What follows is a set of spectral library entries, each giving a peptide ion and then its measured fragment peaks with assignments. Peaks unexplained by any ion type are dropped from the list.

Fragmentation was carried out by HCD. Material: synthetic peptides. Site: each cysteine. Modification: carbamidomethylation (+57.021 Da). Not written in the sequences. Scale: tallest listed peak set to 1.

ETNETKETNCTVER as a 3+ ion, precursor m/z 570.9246
-----
133.043 : 0.118 <imm. C(cam)>
175.119 : 0.140 <y_1>
203.102 : 0.166 <a_2>
213.087 : 0.208 <b_2-18>
231.097 : 0.150 <b_2>
244.093 : 0.169 <int. NE>
304.161 : 0.250 <y_2>
327.130 : 0.217 <b_3-18>
332.658 : 0.222 <y_5^2>
403.230 : 0.577 <y_3>
456.173 : 0.219 <b_4-18>
504.277 : 0.780 <y_4>
557.220 : 0.133 <b_5-18>
564.920 : 0.100 <p-18^3>
568.773 : 0.310 <y_9^2>
595.242 : 0.100 <b_10-18^2>
610.291 : 0.094 <y_10-18^2>
610.784 : 0.214 <y_10-17^2>
619.295 : 1.000 <y_10^2>
664.307 : 0.524 <y_5>
674.811 : 0.186 <y_11-18^2>
683.817 : 0.277 <y_11^2>
732.328 : 0.120 <y_12-17^2>
740.838 : 0.998 <y_12^2>
778.351 : 0.163 <y_6>
791.362 : 0.115 <y_13^2>
814.357 : 0.132 <b_7-18>
879.399 : 0.092 <y_7>
915.408 : 0.104 <b_8-18>
1029.447 : 0.135 <b_9-18>
-----
Est. probability: 0.99